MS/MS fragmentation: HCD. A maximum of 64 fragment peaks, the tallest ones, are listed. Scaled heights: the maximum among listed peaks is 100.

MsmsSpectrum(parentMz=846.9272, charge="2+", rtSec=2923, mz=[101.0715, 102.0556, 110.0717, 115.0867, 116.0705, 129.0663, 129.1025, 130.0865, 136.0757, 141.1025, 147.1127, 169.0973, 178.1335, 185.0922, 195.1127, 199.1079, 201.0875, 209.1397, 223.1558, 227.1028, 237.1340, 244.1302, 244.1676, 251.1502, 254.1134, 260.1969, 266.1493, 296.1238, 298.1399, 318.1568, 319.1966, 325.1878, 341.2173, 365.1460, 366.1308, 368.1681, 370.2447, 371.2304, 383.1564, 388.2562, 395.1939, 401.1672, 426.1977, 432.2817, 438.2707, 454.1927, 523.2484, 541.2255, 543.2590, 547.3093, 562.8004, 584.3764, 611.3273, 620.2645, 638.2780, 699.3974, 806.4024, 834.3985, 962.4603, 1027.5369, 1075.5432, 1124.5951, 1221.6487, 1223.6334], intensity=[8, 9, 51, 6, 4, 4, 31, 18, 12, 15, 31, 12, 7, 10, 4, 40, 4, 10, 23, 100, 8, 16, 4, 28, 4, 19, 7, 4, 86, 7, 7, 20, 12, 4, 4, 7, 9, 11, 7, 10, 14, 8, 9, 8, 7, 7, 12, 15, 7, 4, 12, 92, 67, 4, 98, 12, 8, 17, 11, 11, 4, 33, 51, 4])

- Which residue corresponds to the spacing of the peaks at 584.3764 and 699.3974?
  Gap of 115.0210 observed, consistent with residue mass 115.0269 for aspartate (D).

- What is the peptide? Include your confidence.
  SSPEAPPAEQDPVQLK
Chance of being right: 99%

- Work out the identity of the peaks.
  * 101.0715 = imm(Q)
* 102.0556 = imm(E)
* 129.1025 = y1-18
* 130.0865 = y1-17
* 147.1127 = y1
* 244.1302 = a3
* 254.1134 = b3-18
* 260.1969 = y2
* 266.1493 = int APP
* 298.1399 = int PEA
* 325.1878 = int PVQ
* 341.2173 = int VQL
* 370.2447 = y3-18
* 371.2304 = y3-17
* 383.1564 = b4-18
* 388.2562 = y3
* 395.1939 = int PEAP
* 401.1672 = b4
* 426.1977 = int PAEQ
* 438.2707 = int PVQL
* 454.1927 = b5-18
* 523.2484 = int PPAEQ
* 541.2255 = int PAEQD
* 562.8004 = y10(2+)
* 584.3764 = y5
* 611.3273 = y11(2+)
* 638.2780 = int PPAEQD
* 699.3974 = y6
* 1027.5369 = y9
* 1124.5951 = y10
* 1221.6487 = y11

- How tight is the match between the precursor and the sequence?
  m/z calculated: 846.9256. Resulting error: +1.9 ppm.

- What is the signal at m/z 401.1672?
  The signal at m/z 401.1672 corresponds to b4, namely the first 4 residues (SSPE), charge 1+.

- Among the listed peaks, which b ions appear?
  b4.